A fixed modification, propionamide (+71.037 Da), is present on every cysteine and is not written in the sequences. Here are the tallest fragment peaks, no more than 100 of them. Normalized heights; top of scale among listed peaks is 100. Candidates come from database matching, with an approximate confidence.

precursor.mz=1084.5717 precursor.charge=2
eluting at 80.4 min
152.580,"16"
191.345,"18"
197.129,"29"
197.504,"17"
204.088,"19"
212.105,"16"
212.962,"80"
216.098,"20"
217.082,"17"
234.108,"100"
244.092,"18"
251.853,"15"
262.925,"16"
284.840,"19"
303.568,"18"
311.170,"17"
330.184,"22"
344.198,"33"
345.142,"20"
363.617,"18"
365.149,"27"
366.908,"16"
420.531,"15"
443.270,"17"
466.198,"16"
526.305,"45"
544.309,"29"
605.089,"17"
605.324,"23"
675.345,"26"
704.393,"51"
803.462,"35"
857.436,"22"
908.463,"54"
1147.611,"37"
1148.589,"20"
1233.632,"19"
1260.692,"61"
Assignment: VKDVYVVTDQIPVFVTMSQ [probable]
Modified residues: none; Molecular formula: C99H158N22O30S; Bond coverage: 8 of 18; Protein match: Transmembrane glycoprotein NMB (GPNMB, A0AAA9T0T2); Position in protein: 248-266; Specificity: one end was not made by the enzyme
Ion assignments: 197.129 int(PV), 216.098 y2-H2O, 217.082 y2-NH3, 234.108 y2, 244.092 int(DQ), 344.198 int(PVF), 345.142 int(TDQ), 365.149 y3, 466.198 y4, 544.309 int(PVFVT), 605.324 b5, 704.393 b6, 803.462 b7, 908.463 y8, 1147.611 b10, 1260.692 b11

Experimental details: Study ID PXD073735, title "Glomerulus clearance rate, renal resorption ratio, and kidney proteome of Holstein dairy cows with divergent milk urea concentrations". The sample was sourced from Bos taurus. Conditions of this sample: strain: German Holstein; material: kidney cortex and medulla; medium: total mixed ration, 15% crude protein. Proteolysis: trypsin. Tandem mass spectra were obtained on Q Exactive HF.